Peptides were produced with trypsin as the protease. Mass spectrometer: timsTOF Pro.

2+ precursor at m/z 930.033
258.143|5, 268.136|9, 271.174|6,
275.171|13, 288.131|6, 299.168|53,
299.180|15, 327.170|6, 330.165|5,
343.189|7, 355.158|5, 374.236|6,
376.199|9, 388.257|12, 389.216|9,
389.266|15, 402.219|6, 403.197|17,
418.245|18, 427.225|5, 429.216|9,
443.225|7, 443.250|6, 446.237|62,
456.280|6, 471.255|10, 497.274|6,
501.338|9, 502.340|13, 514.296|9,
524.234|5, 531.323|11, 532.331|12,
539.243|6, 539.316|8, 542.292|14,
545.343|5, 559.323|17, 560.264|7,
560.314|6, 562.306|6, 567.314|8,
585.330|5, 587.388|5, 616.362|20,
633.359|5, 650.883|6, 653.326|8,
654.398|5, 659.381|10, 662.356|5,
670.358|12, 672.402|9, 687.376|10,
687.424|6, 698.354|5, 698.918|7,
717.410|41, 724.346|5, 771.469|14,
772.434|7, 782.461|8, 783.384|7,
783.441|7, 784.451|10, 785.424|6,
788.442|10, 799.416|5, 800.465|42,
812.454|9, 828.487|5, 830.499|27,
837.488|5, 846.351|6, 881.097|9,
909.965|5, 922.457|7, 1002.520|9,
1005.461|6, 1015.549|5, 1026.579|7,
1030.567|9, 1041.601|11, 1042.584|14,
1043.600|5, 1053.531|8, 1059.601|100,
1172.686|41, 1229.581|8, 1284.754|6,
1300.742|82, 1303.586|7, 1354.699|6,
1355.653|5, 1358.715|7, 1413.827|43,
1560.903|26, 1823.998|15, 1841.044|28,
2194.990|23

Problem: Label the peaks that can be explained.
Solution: y2 +QK (275.171) | y3 +I (388.257) | y4 +I (501.338) | y5 +D (616.362) | y6 +T (717.410) | y7 +L (830.499) | y9 +QT (1059.601) | y10 +L (1172.686) | y11 +Q (1300.742) | y11^2+ (650.883) | y12 +I (1413.827) | y13 +F (1560.903) | y14^2+ +I (837.488) | b3 +ANI (299.168) | b4 +F (446.237) | b5 +I (559.323) | b6 +Q (687.376) | b7 +L (800.465) | b12 (1358.715) | y2-NH3 (258.143) | y9-H2O (1041.601) | y9-NH3 (1042.584) | y13-NH3^2+ (772.434) | y14-H2O^2+ (828.487) | b4-NH3 (429.216) | b5-NH3 (542.292) | b6-NH3 (670.358) | b7-H2O (782.461) | b7-NH3 (783.441) | a3 (271.174) | a4 (418.245) | a5 (531.323) | a6 (659.381) | LTD internal (330.165) | FIQ internal (389.216) | LTDI internal (443.250) | LQTL internal (456.280) | QLQT internal (471.255)

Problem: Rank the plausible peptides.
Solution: ANIFIQLQTLTDIIQK (confidence 0.99)

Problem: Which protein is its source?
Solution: Uncharacterized LOC109095931 (si:ch1073-126c3.2, A0A8C2J417, Cyprinus carpio), residues 66 to 81 (not unique: other genes encoding it, 2).